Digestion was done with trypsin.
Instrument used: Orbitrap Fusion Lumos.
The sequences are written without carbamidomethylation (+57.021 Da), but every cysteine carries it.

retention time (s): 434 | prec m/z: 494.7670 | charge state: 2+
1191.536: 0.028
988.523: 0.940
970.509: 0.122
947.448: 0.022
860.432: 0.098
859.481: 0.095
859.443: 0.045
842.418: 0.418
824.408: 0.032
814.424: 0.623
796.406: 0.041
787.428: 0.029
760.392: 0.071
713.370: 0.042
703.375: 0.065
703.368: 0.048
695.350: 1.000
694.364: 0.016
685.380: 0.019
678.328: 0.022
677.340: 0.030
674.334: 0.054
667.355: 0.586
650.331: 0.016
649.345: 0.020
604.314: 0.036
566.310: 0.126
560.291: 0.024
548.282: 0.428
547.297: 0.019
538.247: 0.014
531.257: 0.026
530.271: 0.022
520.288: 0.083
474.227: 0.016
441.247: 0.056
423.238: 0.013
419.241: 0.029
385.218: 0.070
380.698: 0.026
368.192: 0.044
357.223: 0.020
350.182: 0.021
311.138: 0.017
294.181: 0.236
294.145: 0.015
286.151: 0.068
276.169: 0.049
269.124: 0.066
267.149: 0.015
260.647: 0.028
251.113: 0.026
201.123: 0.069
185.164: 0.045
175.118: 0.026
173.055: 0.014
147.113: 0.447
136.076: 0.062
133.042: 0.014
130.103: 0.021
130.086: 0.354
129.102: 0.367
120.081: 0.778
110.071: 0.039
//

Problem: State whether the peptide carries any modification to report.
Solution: No reportable modification.

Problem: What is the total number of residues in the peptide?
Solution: A total of 7 residues.

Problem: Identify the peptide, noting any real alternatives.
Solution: ERVYFFK (almost certain)

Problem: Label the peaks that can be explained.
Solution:
imm(F) 120.08
y1-H2O 129.10
y1-NH3 130.09
imm(Y) 136.08
y1 147.11
b2-NH3 269.12
y2-H2O 276.17
b2 286.15
y4-NH3 2+ 294.15
y2 294.18
internal YF 311.14
a3 357.22
b3-NH3 368.19
b3 385.22
internal RVY 419.24
y3-H2O 423.24
y3 441.25
a4 520.29
b4-H2O 530.27
b4-NH3 531.26
b4 548.28
internal RVYF 566.31
y4 604.31
a5 667.36
b5-H2O 677.34
b5-NH3 678.33
b5 695.35
y5 703.38
a6 814.42
b6-H2O 824.41
b6 842.42
y6 859.48
parent 988.52

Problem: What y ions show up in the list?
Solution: y1, y2, y3, y4, y5 and y6.

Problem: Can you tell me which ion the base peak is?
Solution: The signal at m/z 695.350 corresponds to b5, namely the first 5 residues (ERVYF), charge 1+.

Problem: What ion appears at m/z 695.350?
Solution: m/z 695.350, ion b5, the first 5 residues (ERVYF), charge 1+.

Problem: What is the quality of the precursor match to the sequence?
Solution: From the calculated m/z, 494.7662, an error of +1.7 ppm follows.